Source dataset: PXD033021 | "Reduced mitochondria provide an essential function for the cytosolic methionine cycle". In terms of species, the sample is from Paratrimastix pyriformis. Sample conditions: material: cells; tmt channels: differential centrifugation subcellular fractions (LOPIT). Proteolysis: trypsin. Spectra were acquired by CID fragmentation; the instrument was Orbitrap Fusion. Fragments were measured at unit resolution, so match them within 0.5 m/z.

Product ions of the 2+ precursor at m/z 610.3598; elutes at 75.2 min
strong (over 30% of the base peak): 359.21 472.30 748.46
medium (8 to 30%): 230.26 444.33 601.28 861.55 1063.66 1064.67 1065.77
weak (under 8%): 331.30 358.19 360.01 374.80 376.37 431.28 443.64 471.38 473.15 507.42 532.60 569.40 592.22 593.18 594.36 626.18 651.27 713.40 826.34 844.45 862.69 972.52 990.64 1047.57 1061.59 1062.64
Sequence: [TMT6plex]-ELPGSMK[TMT6plex] (0.99)
Elemental formula: C48[13C]8H96N10[15N]2O15S; Theoretical neutral mass: 1218.7048 Da; Mass error: +0.2 ppm; Taxon: Paratrimastix pyriformis; Observed mass: 1218.705 Da
Fragment assignments: y1 (376.37) | y2 (507.42) | y3 (594.36) | y4 (651.27) | y5 (748.46) | y6 (861.55) | y6^2+ (431.28) | b1 (359.21) | b2 (472.30) | b3 (569.40) | b5 (713.40) | a1 (331.30) | a2 (444.33) | prec-H2O^2+ (601.28) | b1 M+1 (360.01) | b2 M+1 (473.15) | y6 M+1 (862.69)